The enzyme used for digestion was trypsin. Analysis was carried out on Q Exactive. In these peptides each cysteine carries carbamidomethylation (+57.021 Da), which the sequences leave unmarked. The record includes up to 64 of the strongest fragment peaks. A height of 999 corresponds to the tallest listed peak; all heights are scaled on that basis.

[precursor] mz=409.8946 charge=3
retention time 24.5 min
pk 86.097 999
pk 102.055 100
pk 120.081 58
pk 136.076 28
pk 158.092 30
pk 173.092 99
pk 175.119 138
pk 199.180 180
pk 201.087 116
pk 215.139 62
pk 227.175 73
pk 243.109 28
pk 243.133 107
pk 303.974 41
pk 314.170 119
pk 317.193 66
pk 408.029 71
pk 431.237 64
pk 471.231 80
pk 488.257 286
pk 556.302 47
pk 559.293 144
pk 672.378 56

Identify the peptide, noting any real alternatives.
AEILELAGNAAR
Probability correct: 0.99

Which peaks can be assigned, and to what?
175.119 [y1], 317.193 [y3], 431.237 [y4], 488.257 [y5], 559.293 [y6], 672.378 [y7], 201.087 [b2], 314.170 [b3], 556.302 [b5], 158.092 [y1-NH3], 471.231 [y5-NH3], 173.092 [a2], 199.180 [int(IL-CO)], 215.139 [int(EI-CO)], 227.175 [int(IL)], 243.109 [int(AGN)], 243.133 [int(EI)], 86.097 [L/I immonium], 102.055 [E immonium]

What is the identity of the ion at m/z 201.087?
You are looking at b2 at m/z 201.087, which corresponds to the first 2 residues (AE), charge 1+.

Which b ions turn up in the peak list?
b2, b3 and b5.